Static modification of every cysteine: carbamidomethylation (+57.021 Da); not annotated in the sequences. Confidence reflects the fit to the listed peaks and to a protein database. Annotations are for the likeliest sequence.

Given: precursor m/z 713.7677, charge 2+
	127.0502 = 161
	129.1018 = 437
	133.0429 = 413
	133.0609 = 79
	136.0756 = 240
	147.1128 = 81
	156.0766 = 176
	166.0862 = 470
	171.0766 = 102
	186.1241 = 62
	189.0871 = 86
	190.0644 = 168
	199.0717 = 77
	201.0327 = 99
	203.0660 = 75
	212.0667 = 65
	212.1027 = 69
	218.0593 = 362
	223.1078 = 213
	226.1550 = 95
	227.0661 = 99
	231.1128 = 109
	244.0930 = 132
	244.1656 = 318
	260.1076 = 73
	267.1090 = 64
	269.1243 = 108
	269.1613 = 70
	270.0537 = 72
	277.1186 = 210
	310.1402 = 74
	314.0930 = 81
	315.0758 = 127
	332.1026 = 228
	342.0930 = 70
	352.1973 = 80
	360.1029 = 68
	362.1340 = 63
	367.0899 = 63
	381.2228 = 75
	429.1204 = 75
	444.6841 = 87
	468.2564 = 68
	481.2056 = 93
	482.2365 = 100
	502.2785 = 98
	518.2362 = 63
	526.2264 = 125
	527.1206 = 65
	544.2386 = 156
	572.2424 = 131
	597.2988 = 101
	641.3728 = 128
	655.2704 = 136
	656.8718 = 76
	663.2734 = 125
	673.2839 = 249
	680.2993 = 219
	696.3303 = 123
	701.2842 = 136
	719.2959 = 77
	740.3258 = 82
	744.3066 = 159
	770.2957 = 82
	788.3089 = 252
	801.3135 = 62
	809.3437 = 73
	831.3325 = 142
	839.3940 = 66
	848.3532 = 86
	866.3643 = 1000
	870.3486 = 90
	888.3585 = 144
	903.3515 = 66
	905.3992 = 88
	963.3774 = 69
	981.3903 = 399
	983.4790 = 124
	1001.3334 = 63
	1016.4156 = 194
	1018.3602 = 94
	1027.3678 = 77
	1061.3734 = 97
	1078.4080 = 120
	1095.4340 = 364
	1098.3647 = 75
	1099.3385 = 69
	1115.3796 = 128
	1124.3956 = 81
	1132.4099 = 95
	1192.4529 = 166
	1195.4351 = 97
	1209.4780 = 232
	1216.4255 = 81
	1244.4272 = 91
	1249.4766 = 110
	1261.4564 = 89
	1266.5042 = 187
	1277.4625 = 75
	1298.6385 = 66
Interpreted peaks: 133.0429 a1 | 166.0862 y1 | 190.0644 a2 | 218.0593 b2 | 244.0930 internal NE | 277.1186 y2-H2O | 314.0930 b3-H2O | 315.0758 b3-NH3 | 332.1026 b3 | 429.1204 b4-NH3 | 663.2734 y5-NH3 | 680.2993 y5 | 809.3437 y6 | 848.3532 y7-H2O | 866.3643 y7 | 963.3774 y8-H2O | 981.3903 y8 | 1001.3334 b9-NH3 | 1018.3602 b9 | 1078.4080 y9-NH3 | 1095.4340 y9 | 1115.3796 b10-NH3 | 1132.4099 b10 | 1192.4529 y10-NH3 | 1209.4780 y10 | 1244.4272 b11-NH3 | 1249.4766 y11-NH3 | 1261.4564 b11 | 1266.5042 y11
Match: CGNNDGERDNEF
How sure: 99%
Not ruled out: -
Modified residues: only the fixed ones; Elemental formula: C54H79N19O25S; Calculated mass: 1425.5215 Da; Error: -0.5 ppm; Share of listed intensity explained: 43%; Cleavages seen: 10 of 11

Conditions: The sample material stems from Caenorhabditis elegans. Sample conditions: strain: syp-4::ha(ie29); gfp::cosa-1(meIs8); genotype: HA-tagged SYP-4, GFP-tagged COSA-1; material: meiotic nuclei from germline; time: young adult (48 hours after L1); medium: peptone-enriched nematode growth medium with E. coli OP50; treatment: bait: anti-HA antibody (SYP-4::HA); extract: anti-HA immunoprecipitation, in-gel digestion. Enzyme: chymotrypsin.